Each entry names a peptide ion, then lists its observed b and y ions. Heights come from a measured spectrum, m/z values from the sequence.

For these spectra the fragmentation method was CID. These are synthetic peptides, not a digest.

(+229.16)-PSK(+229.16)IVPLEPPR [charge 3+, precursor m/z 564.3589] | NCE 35
[
983.665 <5> "b5"
920.556 <2> "y8"
884.597 <1> "b4"
807.472 <2> "y7"
758.979 <3> "b10^2+"
710.452 <4> "b9^2+"
708.404 <24> "y6"
682.927 <1> "y10^2+"
661.926 <100> "b8^2+"
639.411 <2> "y9^2+"
597.405 <14> "b7^2+"
540.863 <4> "b6^2+"
498.267 <2> "y4"
492.336 <48> "b5^2+"
442.802 <22> "b4^2+"
386.260 <10> "b3^2+"
369.224 <41> "y3"
175.119 <4> "y1"
]

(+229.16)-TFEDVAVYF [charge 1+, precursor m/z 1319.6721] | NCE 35
[
1154.593 <71> "b8"
991.530 <100> "b7"
892.461 <88> "b6"
821.424 <44> "b5"
722.356 <70> "b4"
607.329 <9> "b3"
478.286 <2> "b2"
]

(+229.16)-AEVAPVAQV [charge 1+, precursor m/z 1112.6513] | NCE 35
[
995.572 <62> "b8"
867.514 <53> "b7"
812.451 <1> "y8"
796.477 <45> "b6"
697.408 <9> "b5"
600.355 <100> "b4"
584.340 <6> "y6"
529.318 <40> "b3"
513.303 <11> "y5"
430.250 <30> "b2"
]

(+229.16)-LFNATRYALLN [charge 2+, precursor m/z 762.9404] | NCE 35
[
1392.820 <1> "b10"
1279.736 <8> "b9"
1182.627 <32> "y10"
1166.652 <10> "b8"
1095.615 <1> "b7"
1035.558 <4> "y9"
932.552 <3> "b6"
921.515 <4> "y8"
850.478 <3> "y7"
776.450 <4> "b5"
749.430 <3> "y6"
696.914 <100> "b10^2+"
675.403 <10> "b4"
640.372 <70> "b9^2+"
604.366 <9> "b3"
593.329 <2> "y5"
591.817 <3> "y10^2+"
583.830 <11> "b8^2+"
548.311 <3> "b7^2+"
518.283 <1> "y9^2+"
490.323 <6> "b2"
466.779 <6> "b6^2+"
343.254 <19> "b1"
]

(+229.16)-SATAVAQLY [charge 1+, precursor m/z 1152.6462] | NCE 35
[
971.572 <100> "b8"
858.488 <80> "b7"
730.430 <33> "b6"
664.366 <2> "y6"
659.393 <44> "b5"
560.324 <25> "b4"
489.287 <10> "b3"
388.239 <4> "b2"
]

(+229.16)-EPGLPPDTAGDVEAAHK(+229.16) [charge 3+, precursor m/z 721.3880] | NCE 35
[
1649.870 <5> "y14"
1507.748 <2> "b13"
1439.733 <1> "y12"
1378.705 <2> "b12"
1279.637 <11> "b11"
1227.653 <2> "y10"
1164.610 <2> "b10"
1126.605 <2> "y9"
1107.588 <6> "b9"
1055.568 <7> "y8"
1036.551 <3> "b8"
998.547 <2> "y7"
935.504 <13> "b7"
902.476 <42> "y16^2+"
893.944 <11> "b16^2+"
883.520 <10> "y6"
853.949 <1> "y15^2+"
784.451 <20> "y5"
768.896 <34> "y13^2+"
671.844 <2> "y11^2+"
655.409 <28> "y4"
626.371 <100> "b4"
614.330 <14> "y10^2+"
584.372 <20> "y3"
563.806 <3> "y9^2+"
528.288 <4> "y8^2+"
513.287 <46> "b3"
499.777 <2> "y7^2+"
442.264 <13> "y6^2+"
392.729 <8> "y5^2+"
376.276 <23> "y1"
359.213 <18> "b1"
328.208 <5> "y4^2+"
292.690 <3> "y3^2+"
]

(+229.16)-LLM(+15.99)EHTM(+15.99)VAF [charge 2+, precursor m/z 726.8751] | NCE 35
[
970.523 <4> "b6"
869.475 <8> "b5"
732.416 <2> "b4"
644.336 <100> "b9^2+"
608.817 <63> "b8^2+"
603.374 <6> "b3"
584.275 <1> "y5"
559.283 <32> "b7^2+"
485.765 <8> "b6^2+"
456.338 <1> "b2"
435.241 <2> "b5^2+"
343.254 <1> "b1"
]

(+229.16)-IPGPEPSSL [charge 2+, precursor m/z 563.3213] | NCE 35
[
907.509 <3> "b7"
783.388 <100> "y8"
723.424 <45> "b5"
532.261 <3> "y5"
497.328 <9> "b3"
403.219 <34> "y4"
343.254 <85> "b1"
219.134 <2> "y2"
]

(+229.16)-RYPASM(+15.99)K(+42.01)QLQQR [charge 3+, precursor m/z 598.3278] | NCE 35
[
1244.642 <5> "y10"
1121.598 <1> "b7"
1076.552 <6> "y8"
989.520 <3> "y7"
951.492 <14> "b6"
842.484 <45> "y6"
809.932 <74> "b11^2+"
804.457 <12> "b5"
745.903 <87> "b10^2+"
717.424 <9> "b4"
704.356 <8> "y11^2+"
681.874 <57> "b9^2+"
672.379 <79> "y5"
646.387 <3> "b3"
625.332 <36> "b8^2+"
622.824 <5> "y10^2+"
574.298 <2> "y9^2+"
561.302 <27> "b7^2+"
549.335 <35> "b2"
544.320 <100> "y4"
538.779 <8> "y8^2+"
495.263 <5> "y7^2+"
476.250 <21> "b6^2+"
431.236 <57> "y3"
421.746 <6> "y6^2+"
402.732 <12> "b5^2+"
386.271 <12> "b1"
359.216 <14> "b4^2+"
336.693 <2> "y5^2+"
323.697 <3> "b3^2+"
303.178 <22> "y2"
275.171 <15> "b2^2+"
193.639 <12> "b1^2+"
175.119 <10> "y1"
]

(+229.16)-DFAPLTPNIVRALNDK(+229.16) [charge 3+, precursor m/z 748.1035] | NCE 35
[
1524.874 <3> "b12"
1368.816 <4> "y10"
1297.735 <1> "b10"
1198.667 <1> "b9"
1085.583 <4> "b8"
1044.636 <36> "y7"
949.557 <42> "y15^2+"
945.568 <2> "y6"
934.017 <100> "b15^2+"
876.504 <21> "b14^2+"
876.022 <24> "y14^2+"
874.487 <23> "b6"
840.504 <82> "y13^2+"
819.482 <3> "b13^2+"
791.978 <3> "y12^2+"
789.467 <14> "y5"
773.440 <9> "b5"
762.940 <2> "b12^2+"
735.435 <5> "y11^2+"
727.422 <16> "b11^2+"
718.430 <10> "y4"
684.912 <18> "y10^2+"
660.355 <4> "b4"
636.385 <1> "y9^2+"
605.346 <9> "y3"
563.303 <40> "b3"
522.822 <1> "y7^2+"
492.266 <23> "b2"
491.303 <6> "y2"
473.288 <2> "y6^2+"
376.276 <43> "y1"
359.718 <1> "y4^2+"
345.197 <21> "b1"
]

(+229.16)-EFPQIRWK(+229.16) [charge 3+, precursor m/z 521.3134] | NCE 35
[
1056.652 <1> "y6"
844.477 <5> "b5"
731.393 <34> "b4"
718.456 <3> "y3"
603.334 <26> "b3"
602.364 <100> "y7^2+"
593.832 <7> "b7^2+"
562.355 <64> "y2"
528.829 <17> "y6^2+"
506.281 <49> "b2"
500.793 <36> "b6^2+"
480.303 <1> "y5^2+"
416.274 <7> "y4^2+"
376.276 <33> "y1"
359.213 <23> "b1"
281.681 <2> "y2^2+"
188.642 <2> "y1^2+"
]

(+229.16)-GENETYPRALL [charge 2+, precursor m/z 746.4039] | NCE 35
[
1205.616 <6> "y10"
1076.573 <31> "y9"
1020.484 <2> "b7"
962.531 <10> "y8"
923.431 <100> "b6"
833.488 <67> "y7"
760.367 <35> "b5"
680.857 <43> "b10^2+"
659.320 <63> "b4"
624.315 <25> "b9^2+"
603.312 <4> "y10^2+"
588.796 <55> "b8^2+"
569.377 <35> "y5"
530.277 <18> "b3"
472.324 <2> "y4"
417.248 <4> "y7^2+"
416.234 <22> "b2"
287.192 <6> "b1"
]

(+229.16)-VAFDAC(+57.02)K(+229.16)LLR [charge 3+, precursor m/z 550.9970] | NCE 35
[
738.936 <23> "b9^2+"
733.408 <2> "b5"
682.394 <26> "b8^2+"
662.371 <74> "b4"
661.876 <14> "y9^2+"
626.358 <21> "y8^2+"
495.310 <100> "y6^2+"
459.791 <2> "y5^2+"
401.287 <3> "y3"
400.276 <4> "b2"
329.239 <3> "b1"
175.119 <4> "y1"
]

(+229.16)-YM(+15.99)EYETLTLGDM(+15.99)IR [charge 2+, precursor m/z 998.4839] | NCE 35
[
1561.729 <4> "b11"
1327.656 <2> "y11"
1276.597 <1> "b8"
1175.549 <2> "b7"
1164.593 <1> "y10"
1035.550 <2> "y9"
961.417 <3> "b5"
934.503 <100> "y8"
832.375 <1> "b4"
821.419 <2> "y7"
720.371 <1> "y6"
669.312 <2> "b3"
607.287 <1> "y5"
435.238 <2> "y3"
]